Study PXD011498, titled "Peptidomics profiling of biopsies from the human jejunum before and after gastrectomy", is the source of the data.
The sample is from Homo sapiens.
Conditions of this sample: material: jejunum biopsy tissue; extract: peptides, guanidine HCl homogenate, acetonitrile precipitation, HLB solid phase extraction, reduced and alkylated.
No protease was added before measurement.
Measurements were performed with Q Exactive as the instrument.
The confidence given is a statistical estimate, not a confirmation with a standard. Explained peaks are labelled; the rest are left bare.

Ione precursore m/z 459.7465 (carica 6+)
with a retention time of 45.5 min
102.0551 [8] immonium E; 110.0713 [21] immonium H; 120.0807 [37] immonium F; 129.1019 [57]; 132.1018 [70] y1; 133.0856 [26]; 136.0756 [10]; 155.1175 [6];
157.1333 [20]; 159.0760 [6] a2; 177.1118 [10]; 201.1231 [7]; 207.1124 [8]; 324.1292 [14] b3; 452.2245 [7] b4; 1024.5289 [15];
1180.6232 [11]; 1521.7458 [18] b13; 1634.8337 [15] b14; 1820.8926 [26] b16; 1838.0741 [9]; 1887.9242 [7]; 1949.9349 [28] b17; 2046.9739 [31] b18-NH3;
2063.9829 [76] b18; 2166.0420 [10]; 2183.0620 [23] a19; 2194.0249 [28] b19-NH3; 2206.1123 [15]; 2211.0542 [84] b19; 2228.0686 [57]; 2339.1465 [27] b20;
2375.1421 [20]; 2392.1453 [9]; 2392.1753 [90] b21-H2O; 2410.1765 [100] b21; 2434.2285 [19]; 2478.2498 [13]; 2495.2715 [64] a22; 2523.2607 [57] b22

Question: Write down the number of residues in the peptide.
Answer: 24 residues long.

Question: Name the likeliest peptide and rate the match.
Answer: DAHKSEVAHRFKDLGEENFKALVL, 99%

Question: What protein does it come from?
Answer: Albumin (ALB, P02768), residues 25 to 48.

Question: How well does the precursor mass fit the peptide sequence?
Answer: Calculated m/z 459.7456 implies an error of +2.1 ppm.

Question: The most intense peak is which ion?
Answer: That's b21 at m/z 2410.1765, in other words the first 21 residues (DAHKSEVAHRFKDLGEENFKA), charge 1+.

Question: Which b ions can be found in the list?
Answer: b3, b4, b13, b14, b16, b17, b18, b19, b20, b21 and b22.